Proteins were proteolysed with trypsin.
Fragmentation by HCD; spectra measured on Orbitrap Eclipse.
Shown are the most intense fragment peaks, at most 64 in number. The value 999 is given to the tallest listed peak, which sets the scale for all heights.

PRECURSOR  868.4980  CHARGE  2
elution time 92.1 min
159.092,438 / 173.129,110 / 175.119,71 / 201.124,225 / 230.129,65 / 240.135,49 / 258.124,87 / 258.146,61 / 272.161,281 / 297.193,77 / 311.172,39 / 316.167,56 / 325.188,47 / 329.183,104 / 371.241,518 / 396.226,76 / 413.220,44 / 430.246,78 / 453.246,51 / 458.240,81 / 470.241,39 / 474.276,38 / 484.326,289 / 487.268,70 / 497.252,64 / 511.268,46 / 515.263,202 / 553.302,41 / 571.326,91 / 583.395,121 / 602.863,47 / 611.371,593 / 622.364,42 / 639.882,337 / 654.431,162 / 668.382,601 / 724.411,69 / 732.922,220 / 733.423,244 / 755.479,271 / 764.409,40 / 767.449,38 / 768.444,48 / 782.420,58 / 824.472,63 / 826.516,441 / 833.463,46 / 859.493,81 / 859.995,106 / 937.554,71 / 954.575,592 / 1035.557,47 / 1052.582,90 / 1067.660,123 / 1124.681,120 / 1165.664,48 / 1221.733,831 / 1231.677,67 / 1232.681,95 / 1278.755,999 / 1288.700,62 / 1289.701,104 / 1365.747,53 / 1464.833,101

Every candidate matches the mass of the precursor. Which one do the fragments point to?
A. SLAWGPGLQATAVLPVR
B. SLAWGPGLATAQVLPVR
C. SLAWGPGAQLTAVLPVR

The peptide is SLAWGPGLQATAVLPVR (A).

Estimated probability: 99%
Fragment ions: 159.09 -> imm. W; 173.13 -> a2; 175.12 -> y1; 201.12 -> b2; 230.13 -> internal AW-CO; 258.12 -> internal AW; 272.16 -> b3; 325.19 -> internal GPGL; 371.24 -> y3; 396.23 -> internal PGLQ; 430.25 -> a4; 458.24 -> b4; 484.33 -> y4; 487.27 -> a5; 497.25 -> b5-H2O; 515.26 -> b5; 583.40 -> y5; 602.86 -> y12-NH3++; 611.37 -> y12++; 639.88 -> y13++; 654.43 -> y6; 724.41 -> y14-NH3++; 732.92 -> y14++; 733.42 -> y14++ isotope; 755.48 -> y7; 764.41 -> b8-H2O; 768.44 -> y15++; 782.42 -> b8; 826.52 -> y8; 859.49 -> parent-H2O++; 860.00 -> parent-H2O++ isotope; 937.55 -> y9-NH3; 954.58 -> y9; 1067.66 -> y10; 1124.68 -> y11; 1221.73 -> y12; 1278.76 -> y13; 1365.75 -> b14; 1464.83 -> y14
Probable second peptide in the scan: LGSIAEIDLGVPPPVMK [z=2] - 258.15 -> b3; 474.28 -> y4; 571.33 -> y5; 668.38 -> y6; 767.45 -> y7; 824.47 -> y8; 1052.58 -> y10; 1165.66 -> y11